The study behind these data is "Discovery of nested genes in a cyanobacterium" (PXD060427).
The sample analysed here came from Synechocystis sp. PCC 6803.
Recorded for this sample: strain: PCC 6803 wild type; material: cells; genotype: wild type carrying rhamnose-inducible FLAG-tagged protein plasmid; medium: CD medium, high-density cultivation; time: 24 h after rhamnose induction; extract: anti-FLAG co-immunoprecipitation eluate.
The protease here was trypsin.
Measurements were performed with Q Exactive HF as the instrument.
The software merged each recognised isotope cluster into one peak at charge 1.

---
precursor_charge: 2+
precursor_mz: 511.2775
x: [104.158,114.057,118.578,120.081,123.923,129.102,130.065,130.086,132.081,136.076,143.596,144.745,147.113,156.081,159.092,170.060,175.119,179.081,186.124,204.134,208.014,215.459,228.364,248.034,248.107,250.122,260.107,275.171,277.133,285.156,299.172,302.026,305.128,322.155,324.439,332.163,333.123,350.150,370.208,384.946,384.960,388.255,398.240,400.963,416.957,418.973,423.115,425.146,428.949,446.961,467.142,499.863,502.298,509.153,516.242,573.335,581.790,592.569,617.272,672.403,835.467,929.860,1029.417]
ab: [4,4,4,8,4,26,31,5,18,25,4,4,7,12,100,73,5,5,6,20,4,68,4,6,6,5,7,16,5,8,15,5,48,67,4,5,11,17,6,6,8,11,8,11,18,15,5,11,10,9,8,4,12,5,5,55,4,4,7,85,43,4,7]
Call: WYVANLAGK - 0.99
Mods: none
Formula: C49H72N12O12
Monoisotopic mass: 1020.5393 Da
Mass error: +1.2 ppm
Share of listed intensity explained: 52%
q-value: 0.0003
Precursor neutral mass: 1020.540 Da
Matched peaks: y1 = 147.11, y2 = 204.13, y3 = 275.17, y4 = 388.26, y5 = 502.30, y6 = 573.34, y7 = 672.40, y8 = 835.47, b2 = 350.15, y1-H2O = 129.10, y1-NH3 = 130.09, y2-H2O = 186.12, b5-NH3 = 617.27, a2 = 322.16, int. VAN = 285.16, int. ANL = 299.17, int. ANLA = 370.21, int. VANL = 398.24, imm. Y = 136.08, imm. W = 159.09